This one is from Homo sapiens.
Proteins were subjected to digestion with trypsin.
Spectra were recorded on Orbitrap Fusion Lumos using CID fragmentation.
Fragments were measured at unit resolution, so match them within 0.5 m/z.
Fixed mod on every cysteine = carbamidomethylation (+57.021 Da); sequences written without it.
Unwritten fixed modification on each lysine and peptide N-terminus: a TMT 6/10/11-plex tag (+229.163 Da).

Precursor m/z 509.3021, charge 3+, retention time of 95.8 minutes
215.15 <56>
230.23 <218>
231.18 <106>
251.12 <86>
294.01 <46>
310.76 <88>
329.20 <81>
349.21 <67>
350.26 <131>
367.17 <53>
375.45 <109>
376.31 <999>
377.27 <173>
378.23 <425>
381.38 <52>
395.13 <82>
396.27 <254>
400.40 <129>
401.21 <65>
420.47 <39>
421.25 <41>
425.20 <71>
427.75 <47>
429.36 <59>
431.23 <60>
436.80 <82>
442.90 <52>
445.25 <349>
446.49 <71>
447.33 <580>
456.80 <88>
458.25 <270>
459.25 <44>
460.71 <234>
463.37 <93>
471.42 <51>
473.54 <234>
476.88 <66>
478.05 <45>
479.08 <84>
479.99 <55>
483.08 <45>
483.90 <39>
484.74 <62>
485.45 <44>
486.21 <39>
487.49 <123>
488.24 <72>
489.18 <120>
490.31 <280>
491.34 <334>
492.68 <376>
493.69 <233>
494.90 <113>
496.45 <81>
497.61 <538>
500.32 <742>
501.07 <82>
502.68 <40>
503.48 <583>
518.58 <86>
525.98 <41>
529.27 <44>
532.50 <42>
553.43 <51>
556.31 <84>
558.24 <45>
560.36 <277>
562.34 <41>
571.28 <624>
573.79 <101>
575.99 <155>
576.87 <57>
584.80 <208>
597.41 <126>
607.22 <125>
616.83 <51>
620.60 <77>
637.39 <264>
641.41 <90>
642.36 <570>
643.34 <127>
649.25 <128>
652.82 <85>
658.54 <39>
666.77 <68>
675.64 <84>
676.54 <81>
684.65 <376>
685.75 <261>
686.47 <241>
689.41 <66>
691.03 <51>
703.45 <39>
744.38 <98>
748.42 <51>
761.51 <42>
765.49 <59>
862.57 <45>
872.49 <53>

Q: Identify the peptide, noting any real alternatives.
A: RDLFQFNK, probability 99%

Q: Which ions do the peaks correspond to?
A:
mz,ion
376.31,y1
571.28,y7++
503.48,precursor-H2O+++
445.25,b5++
490.31,y2
637.39,y3
377.27,y1 13C
575.99,b7++
456.80,y5++
251.12,b2++
765.49,y4
761.51,b4

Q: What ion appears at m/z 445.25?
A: At m/z 445.25 the ion is b5++, which denotes the first 5 residues (RDLFQ), charge 2+.

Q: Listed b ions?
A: b2, b4, b5 and b7.

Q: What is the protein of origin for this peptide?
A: LLGL scribble cell polarity complex component 2 (LLGL2, Q6P1M3), residues 18 to 25.